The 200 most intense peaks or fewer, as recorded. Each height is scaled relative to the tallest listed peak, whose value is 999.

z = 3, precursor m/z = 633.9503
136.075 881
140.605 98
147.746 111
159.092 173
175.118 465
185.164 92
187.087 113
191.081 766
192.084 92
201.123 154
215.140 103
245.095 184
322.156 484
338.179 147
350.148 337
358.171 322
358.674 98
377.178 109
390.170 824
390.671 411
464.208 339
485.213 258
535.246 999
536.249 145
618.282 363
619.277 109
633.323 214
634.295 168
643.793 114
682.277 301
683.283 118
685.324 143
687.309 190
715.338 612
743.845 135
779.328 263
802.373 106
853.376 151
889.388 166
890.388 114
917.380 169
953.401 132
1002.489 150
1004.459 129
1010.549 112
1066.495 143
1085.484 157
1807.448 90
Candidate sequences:
1. YWLSHM(+15.99)LSSPM(+15.99)ASSDR (confidence 0.99)
Modifications: oxidation on M6 and oxidation on M11; Formula: C81H122N22O27S2; Calculated mass: 1898.8291 Da; Mass error: -0.0 ppm; Share of listed intensity explained: 70%; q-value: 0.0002; Protein's organism: Aspergillus brasiliensis; Residues the ladder does not order: Y1-W2, L3-H5, S14-D15
Fragment annotation:
| m/z | ion |
|---|---|
| 136.075 | immonium Y |
| 159.092 | immonium W |
| 175.118 | y1 |
| 201.123 | internal-LS |
| 245.095 | internal-PM(+15.99) |
| 322.156 | a2 |
| 338.179 | internal-LSH |
| 350.148 | b2 |
| 358.171 | y7-CH4SO^2 |
| 358.674 | y7-CH4SO^2 iso1 |
| 377.178 | y3 |
| 390.170 | y7^2 |
| 390.671 | y7^2 iso1 |
| 464.208 | y4 |
| 485.213 | internal-LSHM(+15.99) |
| 535.246 | y5 |
| 536.249 | y5 iso1 |
| 618.282 | y6-CH4SO |
| 682.277 | y6 |
| 683.283 | y6 iso1 |
| 687.309 | b5 |
| 715.338 | y7-CH4SO |
| 779.328 | y7 |
| 953.401 | y9 |
| 1066.495 | y10 |

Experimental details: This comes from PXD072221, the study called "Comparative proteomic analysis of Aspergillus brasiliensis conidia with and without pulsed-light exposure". The analysed material came from Aspergillus brasiliensis CBS 101740. Proteins briefly migrated in SDS-PAGE, excised as a single band, cysteines alkylated, trypsin digested; label-free LC-MS/MS on a Q Exactive HF. Conditions of this sample: strain: CBS 101740; material: conidia; treatment: pulsed light; dose: 1.24 J/cm2. Protein digestion was performed with trypsin. The mass spectrometer was Q Exactive HF.